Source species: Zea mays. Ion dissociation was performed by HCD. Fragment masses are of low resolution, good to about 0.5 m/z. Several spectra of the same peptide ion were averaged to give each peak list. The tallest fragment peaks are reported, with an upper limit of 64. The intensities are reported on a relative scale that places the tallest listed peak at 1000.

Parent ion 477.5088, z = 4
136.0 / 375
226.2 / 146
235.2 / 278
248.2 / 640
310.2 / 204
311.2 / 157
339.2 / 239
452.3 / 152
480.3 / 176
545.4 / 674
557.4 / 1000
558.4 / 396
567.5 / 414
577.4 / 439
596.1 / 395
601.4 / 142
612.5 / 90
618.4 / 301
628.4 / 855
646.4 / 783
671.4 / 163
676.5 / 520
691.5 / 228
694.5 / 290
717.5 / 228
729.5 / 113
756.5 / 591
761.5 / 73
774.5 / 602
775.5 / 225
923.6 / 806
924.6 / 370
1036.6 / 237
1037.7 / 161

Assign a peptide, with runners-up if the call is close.
RPSFGTAGPLGGDHPLVTK
ID confidence: high

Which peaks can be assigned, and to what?
ion	m/z
y5	557.4
b6-H2O	628.4
y9	923.6
b6	646.4
b5	545.4
y2	248.2
b8	774.5
b8-H2O	756.5
y11++	567.5
y5 M+1	558.4
y12++	596.1
y9 M+1	924.6
a6	618.4
y6	694.5
y10	1036.6
b7	717.5
b8 M+1	775.5
y10 M+1	1037.7
a2	226.2